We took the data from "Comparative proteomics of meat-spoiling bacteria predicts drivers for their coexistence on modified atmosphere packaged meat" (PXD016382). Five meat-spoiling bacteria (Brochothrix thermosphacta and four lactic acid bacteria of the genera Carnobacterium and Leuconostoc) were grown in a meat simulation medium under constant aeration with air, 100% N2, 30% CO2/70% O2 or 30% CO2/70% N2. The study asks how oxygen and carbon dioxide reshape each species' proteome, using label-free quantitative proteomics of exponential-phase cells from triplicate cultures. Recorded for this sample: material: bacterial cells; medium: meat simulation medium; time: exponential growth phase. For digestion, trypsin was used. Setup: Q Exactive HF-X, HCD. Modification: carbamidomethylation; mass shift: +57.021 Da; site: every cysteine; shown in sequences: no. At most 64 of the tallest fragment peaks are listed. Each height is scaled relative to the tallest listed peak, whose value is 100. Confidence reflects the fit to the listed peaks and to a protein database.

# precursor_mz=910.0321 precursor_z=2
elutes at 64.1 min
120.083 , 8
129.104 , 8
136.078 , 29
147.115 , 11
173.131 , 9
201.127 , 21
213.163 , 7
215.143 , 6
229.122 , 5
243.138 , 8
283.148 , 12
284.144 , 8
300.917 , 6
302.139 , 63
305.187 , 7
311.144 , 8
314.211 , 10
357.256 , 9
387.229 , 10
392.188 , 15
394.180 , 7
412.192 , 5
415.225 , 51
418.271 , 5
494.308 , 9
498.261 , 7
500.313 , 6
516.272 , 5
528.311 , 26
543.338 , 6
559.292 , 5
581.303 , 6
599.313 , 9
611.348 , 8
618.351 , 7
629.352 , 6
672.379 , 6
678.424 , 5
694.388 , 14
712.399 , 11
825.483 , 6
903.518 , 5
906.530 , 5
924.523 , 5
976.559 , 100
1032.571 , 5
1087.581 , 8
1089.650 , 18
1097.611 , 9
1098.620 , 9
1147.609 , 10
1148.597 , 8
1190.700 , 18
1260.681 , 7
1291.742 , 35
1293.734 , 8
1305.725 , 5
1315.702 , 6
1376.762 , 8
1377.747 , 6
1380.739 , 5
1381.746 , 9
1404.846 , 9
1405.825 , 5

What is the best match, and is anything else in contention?
SDVLITTIPSFNLLSAK, 0.99

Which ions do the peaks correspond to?
976.559 = y9; 302.139 = b3; 415.225 = b4; 1291.742 = y12; 528.311 = b5; 201.127 = y2-NH3; 1190.700 = y11; 1089.650 = y10; 712.399 = b7-H2O; 147.115 = y1; 314.211 = internal LLS; 387.229 = a4; 611.348 = b6-H2O; 129.104 = y1-H2O; 120.083 = imm. F; 213.163 = internal VL; 305.187 = y3; 215.143 = internal IT; 500.313 = a5; 672.379 = internal PSFNLL; 629.352 = b6; 825.483 = b8-H2O; 418.271 = y4; 559.292 = internal PSFNL
Probably mixed in: LDYLDLYMIHWPIK (2+, m/z 910.49): 229.122 = b2; 357.256 = y3; 392.188 = b3; 543.338 = y4; 924.523 = y7; 1315.702 = y10